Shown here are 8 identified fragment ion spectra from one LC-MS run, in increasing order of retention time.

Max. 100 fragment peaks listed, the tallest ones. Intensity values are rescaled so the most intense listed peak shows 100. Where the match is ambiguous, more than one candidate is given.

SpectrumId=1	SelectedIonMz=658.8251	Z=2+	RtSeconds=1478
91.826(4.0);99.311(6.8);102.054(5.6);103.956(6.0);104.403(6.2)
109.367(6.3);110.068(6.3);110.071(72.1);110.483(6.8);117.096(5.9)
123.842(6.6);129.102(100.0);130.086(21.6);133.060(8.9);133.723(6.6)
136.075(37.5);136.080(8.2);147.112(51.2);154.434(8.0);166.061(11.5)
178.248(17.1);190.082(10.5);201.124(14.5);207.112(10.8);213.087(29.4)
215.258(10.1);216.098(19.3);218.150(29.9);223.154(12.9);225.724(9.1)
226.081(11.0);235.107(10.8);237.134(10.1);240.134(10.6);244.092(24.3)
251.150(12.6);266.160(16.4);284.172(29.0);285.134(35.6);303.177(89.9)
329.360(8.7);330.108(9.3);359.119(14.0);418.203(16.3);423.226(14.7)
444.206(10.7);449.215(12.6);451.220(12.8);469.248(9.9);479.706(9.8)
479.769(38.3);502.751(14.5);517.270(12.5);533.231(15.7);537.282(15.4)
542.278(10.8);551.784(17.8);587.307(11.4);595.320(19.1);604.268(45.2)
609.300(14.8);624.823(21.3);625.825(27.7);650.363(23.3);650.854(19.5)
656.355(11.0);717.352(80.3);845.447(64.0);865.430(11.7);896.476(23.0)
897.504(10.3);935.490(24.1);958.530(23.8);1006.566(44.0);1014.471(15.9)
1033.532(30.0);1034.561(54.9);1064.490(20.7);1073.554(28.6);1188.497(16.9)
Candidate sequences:
1. NEDIKIADDQR	0.99
Peaks accounted for:
imm. E 102.054
a(2) 216.098
b(2)-H2O 226.081
b(2) 244.092
y(2) 303.177
b(3) 359.119
y(3) 418.203
y(7)++ 423.226
y(8)++ 479.769
y(4) 533.231
y(9)++ 537.282
y(5) 604.268
y(6) 717.352
y(7) 845.447
y(8) 958.530
b(9) 1014.471
y(9) 1073.554

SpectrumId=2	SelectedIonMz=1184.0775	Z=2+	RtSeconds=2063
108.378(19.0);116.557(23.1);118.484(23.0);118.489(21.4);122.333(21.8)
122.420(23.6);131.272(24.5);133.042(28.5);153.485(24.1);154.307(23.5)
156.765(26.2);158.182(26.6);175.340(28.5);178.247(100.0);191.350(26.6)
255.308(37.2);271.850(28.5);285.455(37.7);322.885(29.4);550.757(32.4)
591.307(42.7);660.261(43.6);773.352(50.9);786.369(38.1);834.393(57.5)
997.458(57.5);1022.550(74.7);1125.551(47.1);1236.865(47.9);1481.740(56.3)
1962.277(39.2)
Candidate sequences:
1. LIC[+57.0215]EQEIENIKYNENTTQK	0.90
Peaks accounted for:
imm. C(cam) 133.042
y(5) 591.307
b(6) 773.352
y(7) 834.393
y(8) 997.458
y(9) 1125.551
y(12) 1481.740

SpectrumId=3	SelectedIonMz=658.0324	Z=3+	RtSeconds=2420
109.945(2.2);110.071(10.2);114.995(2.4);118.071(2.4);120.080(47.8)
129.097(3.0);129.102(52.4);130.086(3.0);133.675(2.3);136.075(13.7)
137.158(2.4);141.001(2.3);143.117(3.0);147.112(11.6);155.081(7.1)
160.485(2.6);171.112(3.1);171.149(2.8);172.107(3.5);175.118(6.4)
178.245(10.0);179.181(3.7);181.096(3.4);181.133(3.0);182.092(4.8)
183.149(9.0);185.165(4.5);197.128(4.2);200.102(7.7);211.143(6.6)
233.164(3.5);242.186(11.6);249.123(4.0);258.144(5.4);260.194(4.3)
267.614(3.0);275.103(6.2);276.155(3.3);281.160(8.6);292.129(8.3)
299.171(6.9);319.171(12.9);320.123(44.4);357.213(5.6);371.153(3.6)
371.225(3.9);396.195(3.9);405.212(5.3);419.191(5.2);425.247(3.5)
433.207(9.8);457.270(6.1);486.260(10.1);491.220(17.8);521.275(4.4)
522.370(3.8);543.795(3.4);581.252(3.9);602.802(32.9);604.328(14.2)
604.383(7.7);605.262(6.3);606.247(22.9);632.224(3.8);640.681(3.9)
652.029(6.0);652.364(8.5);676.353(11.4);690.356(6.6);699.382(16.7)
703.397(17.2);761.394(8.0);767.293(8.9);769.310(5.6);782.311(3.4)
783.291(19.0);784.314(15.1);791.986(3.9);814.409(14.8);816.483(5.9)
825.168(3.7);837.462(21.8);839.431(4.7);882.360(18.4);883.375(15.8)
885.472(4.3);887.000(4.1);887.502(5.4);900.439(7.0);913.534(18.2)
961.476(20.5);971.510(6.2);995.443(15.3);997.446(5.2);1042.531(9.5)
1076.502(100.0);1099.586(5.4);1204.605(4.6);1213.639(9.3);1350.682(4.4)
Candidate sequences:
1. QAVPLLHNDAPIVGTGLEK	0.99
Peaks accounted for:
imm. H 110.071
y(1)-H2O 129.102
y(1)-NH3 130.086
y(1) 147.112
a(2) 172.107
b(2)-H2O 182.092
b(2) 200.102
y(2)-H2O 258.144
y(2) 276.155
b(3)-H2O 281.160
b(3) 299.171
y(3)-H2O 371.225
y(9)++ 457.270
b(10)-H2O++ 521.275
y(6) 604.328
b(6)-H2O 604.383
prec-H2O+++ 652.029
prec-NH3+++ 652.364
internal-PLLHND 690.356
y(7) 703.397
y(8) 816.483
y(16)++ 837.462
y(17)++ 887.000
y(17)++ M+1 887.502
y(9) 913.534
b(10)-NH3 1042.531
y(11) 1099.586
y(12) 1213.639
y(13) 1350.682

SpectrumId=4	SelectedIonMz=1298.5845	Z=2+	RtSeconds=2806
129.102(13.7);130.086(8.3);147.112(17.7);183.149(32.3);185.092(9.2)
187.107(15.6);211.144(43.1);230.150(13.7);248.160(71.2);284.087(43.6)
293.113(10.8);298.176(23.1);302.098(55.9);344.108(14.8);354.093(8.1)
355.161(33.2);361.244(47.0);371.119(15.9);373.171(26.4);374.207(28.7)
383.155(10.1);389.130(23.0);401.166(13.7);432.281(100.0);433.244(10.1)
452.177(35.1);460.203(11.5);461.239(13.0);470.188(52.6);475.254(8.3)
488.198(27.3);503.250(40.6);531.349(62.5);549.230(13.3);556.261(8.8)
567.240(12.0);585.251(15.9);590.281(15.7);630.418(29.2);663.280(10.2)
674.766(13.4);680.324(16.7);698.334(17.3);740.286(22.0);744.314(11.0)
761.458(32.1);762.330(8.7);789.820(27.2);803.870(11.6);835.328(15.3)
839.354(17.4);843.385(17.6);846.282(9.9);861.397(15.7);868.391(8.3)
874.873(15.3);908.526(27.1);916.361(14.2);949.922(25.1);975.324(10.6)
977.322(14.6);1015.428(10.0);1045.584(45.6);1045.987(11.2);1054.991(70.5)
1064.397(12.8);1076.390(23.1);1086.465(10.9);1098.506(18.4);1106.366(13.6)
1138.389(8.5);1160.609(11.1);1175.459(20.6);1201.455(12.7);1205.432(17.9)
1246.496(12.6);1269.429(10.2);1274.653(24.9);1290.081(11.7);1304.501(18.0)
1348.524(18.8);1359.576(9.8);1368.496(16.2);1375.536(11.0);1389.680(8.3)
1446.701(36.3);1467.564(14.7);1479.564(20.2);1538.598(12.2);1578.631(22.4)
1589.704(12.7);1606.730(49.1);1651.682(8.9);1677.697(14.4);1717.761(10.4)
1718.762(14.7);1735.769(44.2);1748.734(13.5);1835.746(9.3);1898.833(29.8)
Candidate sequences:
1. EGDVSPLYEC[+57.0215]GDNDHFMVVALTK	0.99
Peaks accounted for:
y(1)-H2O 129.102
y(1)-NH3 130.086
y(1) 147.112
internal-PL-CO 183.149
internal-SP 185.092
internal-VS 187.107
internal-PL 211.144
y(2)-H2O 230.150
y(2) 248.160
b(3)-H2O 284.087
internal-YE 293.113
internal-SPL 298.176
b(3) 302.098
y(3) 361.244
a(4) 373.171
internal-PLY 374.207
b(4)-H2O 383.155
b(4) 401.166
y(4) 432.281
a(5) 460.203
internal-SPLY 461.239
b(5)-H2O 470.188
b(5) 488.198
internal-PLYE 503.250
y(5) 531.349
b(6)-H2O 567.240
b(6) 585.251
y(6) 630.418
internal-PLYEC[+57.0215] 663.280
b(7)-H2O 680.324
b(7) 698.334
y(7) 761.458
y(14)++ 803.870
b(8)-H2O 843.385
b(8) 861.397
y(15)++ 868.391
y(8) 908.526
y(16)++ 949.922
y(9) 1045.584
y(18)-H2O++ 1045.987
y(18)++ 1054.991
y(19)++ 1098.506
y(10) 1160.609
y(11) 1274.653
prec-NH3++ 1290.081
b(12)-H2O 1304.501
y(12) 1389.680
y(13) 1446.701
y(14)-NH3 1589.704
y(14) 1606.730
y(15)-H2O 1717.761
y(15)-NH3 1718.762
y(15) 1735.769
y(16) 1898.833

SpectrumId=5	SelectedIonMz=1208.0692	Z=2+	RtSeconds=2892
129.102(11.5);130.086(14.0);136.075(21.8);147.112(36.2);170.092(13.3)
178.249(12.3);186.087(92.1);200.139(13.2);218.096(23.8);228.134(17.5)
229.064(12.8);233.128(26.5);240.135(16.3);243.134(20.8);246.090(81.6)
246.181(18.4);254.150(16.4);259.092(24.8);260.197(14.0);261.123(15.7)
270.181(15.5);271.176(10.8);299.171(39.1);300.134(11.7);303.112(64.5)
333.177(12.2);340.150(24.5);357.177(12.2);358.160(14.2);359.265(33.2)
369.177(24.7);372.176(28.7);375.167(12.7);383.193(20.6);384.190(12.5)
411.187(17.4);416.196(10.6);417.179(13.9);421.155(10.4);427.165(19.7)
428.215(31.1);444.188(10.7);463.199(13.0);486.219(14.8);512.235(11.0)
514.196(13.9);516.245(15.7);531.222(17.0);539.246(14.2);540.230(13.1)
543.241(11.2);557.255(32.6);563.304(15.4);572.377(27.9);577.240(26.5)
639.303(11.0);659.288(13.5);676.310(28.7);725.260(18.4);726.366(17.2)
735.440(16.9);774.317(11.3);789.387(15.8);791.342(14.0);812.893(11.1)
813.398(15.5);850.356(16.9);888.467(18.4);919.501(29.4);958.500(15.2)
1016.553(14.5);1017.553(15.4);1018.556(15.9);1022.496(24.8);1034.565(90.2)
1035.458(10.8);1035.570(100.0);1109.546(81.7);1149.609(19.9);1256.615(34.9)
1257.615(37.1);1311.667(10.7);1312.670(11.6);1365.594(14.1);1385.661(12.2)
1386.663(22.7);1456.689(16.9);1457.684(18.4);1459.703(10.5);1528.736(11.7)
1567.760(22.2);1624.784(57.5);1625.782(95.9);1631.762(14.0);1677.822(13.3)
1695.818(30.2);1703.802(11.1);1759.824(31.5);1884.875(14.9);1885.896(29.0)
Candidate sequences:
1. NMGIDPYPAAEFPTNAYSTDIK	0.90
Peaks accounted for:
y(1)-H2O 129.102
y(1)-NH3 130.086
imm. Y 136.075
y(1) 147.112
a(2) 218.096
b(2)-NH3 229.064
internal-PAA 240.135
b(2) 246.090
y(2) 260.197
b(3) 303.112
internal-PAAE 369.177
internal-GIDP 383.193
internal-PTNA 384.190
b(4) 416.196
internal-MGID 417.179
b(5)-NH3 514.196
internal-PAAEF 516.245
b(5) 531.222
y(5) 563.304
y(6) 726.366
b(7)-NH3 774.317
b(7) 791.342
y(15)++ 812.893
y(15)++ M+1 813.398
y(10) 1109.546
y(11) 1256.615
y(11) M+1 1257.615
y(12) 1385.661
y(13) 1456.689
y(13) M+1 1457.684
y(15) 1624.784
y(15) M+1 1625.782

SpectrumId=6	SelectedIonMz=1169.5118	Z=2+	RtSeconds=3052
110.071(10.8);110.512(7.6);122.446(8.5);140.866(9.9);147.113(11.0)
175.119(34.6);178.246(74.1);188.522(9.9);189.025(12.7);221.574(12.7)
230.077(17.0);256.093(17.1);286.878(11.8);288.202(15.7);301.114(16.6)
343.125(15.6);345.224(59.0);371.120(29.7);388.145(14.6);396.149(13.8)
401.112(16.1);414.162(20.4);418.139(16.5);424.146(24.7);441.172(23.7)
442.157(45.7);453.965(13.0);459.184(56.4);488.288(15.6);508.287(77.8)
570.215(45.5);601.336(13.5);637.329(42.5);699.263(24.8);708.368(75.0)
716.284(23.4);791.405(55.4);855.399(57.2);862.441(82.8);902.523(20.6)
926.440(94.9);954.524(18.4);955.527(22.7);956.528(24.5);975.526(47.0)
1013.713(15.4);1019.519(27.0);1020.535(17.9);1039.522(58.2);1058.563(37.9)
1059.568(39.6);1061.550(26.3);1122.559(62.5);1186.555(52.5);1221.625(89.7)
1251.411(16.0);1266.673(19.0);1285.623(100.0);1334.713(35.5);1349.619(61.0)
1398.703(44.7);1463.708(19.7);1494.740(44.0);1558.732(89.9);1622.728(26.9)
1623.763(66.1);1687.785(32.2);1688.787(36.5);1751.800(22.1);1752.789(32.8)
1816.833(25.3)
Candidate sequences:
1. GTDNAQEC[+57.0215]LYM[+15.9949]LAM[+15.9949]AEYGLR	0.99
Peaks accounted for:
y(1) 175.119
b(3)-H2O 256.093
y(2) 288.202
internal-DNA 301.114
y(3) 345.224
b(4)-NH3 371.120
b(4) 388.145
internal-QEC[+57.0215] 418.139
b(5)-H2O 441.172
b(5)-NH3 442.157
b(5) 459.184
y(4) 508.287
b(6)-NH3 570.215
y(5) 637.329
b(7)-NH3 699.263
y(6) 708.368
b(7) 716.284
y(7)-CH4SO 791.405
y(7) 855.399
y(8)-CH4SO 862.441
y(8) 926.440
y(9)-CH4SO 975.526
y(9) 1039.522
y(10)-CH4SO 1122.559
y(10) 1186.555
y(11)-CH4SO 1285.623
y(11) 1349.619
y(12)-CH4SO 1398.703
y(13)-CH4SO 1558.732
y(13) 1622.728
y(14)-CH4SO 1687.785
y(14)-CH4SO M+1 1688.787

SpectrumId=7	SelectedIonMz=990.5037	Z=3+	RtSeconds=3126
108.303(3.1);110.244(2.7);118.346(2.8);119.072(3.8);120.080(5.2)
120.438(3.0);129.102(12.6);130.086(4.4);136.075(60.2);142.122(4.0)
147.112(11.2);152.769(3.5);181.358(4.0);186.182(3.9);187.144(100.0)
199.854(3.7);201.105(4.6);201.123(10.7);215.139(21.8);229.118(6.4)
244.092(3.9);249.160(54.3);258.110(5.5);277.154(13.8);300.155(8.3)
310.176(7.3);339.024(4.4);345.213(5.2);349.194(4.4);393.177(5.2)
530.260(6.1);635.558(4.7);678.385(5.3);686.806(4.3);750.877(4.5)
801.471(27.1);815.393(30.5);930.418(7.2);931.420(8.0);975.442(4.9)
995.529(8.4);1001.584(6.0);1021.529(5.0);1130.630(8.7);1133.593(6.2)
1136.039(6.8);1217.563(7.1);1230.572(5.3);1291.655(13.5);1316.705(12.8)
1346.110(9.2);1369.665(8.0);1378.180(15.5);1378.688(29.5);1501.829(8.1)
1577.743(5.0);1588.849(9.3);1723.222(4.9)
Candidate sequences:
1. TISSGGSDYLAESLSGKWESLPTTELLK	0.90
Peaks accounted for:
y(1)-H2O 129.102
y(1)-NH3 130.086
imm. Y 136.075
y(1) 147.112
y(3)++ 187.144
internal-IS 201.123
b(2) 215.139
internal-YL-CO 249.160
internal-YL 277.154
internal-PTT 300.155
y(7) 801.471
y(9) 1001.584
y(10) 1130.630
y(11) 1316.705
y(26)-NH3++ 1369.665
y(26)++ 1378.180
y(26)++ M+1 1378.688
y(13) 1501.829
y(14) 1588.849

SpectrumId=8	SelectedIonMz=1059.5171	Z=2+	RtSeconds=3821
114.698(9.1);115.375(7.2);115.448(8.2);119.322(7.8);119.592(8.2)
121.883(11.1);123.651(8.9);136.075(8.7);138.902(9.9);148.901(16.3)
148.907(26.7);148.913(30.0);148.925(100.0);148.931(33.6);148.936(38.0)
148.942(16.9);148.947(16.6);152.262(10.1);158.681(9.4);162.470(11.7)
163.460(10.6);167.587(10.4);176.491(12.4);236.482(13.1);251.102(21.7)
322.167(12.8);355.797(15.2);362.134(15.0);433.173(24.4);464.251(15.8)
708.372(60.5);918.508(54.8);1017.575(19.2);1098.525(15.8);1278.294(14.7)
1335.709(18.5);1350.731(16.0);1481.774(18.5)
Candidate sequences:
1. DYTAWFSTEVPLPFGPYK	0.90
Peaks accounted for:
imm. Y 136.075
a(2) 251.102
b(3)-H2O 362.134
b(4)-H2O 433.173
y(4) 464.251
y(6) 708.372
y(8) 918.508
y(9) 1017.575
y(13) 1481.774

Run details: Sample species: Prevotella intermedia ATCC 25611 = DSM 20706. Sample details: strain: ATCC 25611. The peptides result from digestion with trypsin. The mass spectrometer was Orbitrap Fusion Lumos.